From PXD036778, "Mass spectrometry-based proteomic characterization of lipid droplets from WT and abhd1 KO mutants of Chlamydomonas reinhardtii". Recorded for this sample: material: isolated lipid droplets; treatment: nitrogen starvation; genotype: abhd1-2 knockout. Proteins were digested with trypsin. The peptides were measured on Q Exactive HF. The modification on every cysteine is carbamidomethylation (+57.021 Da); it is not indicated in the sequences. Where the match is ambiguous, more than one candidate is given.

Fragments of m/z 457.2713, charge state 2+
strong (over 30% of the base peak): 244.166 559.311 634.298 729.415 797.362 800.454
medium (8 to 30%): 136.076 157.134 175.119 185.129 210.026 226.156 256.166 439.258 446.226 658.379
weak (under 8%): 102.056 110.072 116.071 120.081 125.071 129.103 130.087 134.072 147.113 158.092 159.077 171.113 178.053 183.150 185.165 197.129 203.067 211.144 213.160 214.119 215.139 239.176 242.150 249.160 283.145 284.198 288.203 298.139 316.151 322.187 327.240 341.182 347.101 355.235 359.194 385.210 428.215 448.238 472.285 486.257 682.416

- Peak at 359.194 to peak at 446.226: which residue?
  Between the peaks lies a gap of 87.032, matching serine (S), for which the residue mass is 87.032.

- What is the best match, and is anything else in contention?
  {"LAAVISDPK": 0.99}

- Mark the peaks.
  129.103: y_1-H2O, 130.087: y_1-NH3, 147.113: y_1, 157.134: a_2, 171.113: int. AV, 185.129: b_2, 185.165: int. VI-CO, 203.067: int. SD, 213.160: int. VI, 226.156: y_2-H2O, 242.150: int. AAV, 244.166: y_2, 256.166: b_3, 284.198: int. AVI, 298.139: int. ISD-H2O, 316.151: int. ISD, 327.240: a_4, 341.182: y_3-H2O, 355.235: b_4, 359.194: y_3, 428.215: y_4-H2O, 446.226: y_4, 559.311: y_5, 658.379: y_6, 729.415: y_7, 800.454: y_8

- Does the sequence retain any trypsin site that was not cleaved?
  No missed sites.

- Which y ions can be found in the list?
  y1, y2, y3, y4, y5, y6, y7 and y8.

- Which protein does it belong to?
  Protochlorophyllide reductase, chloroplastic (PORA, Q39617), residues 343 to 351.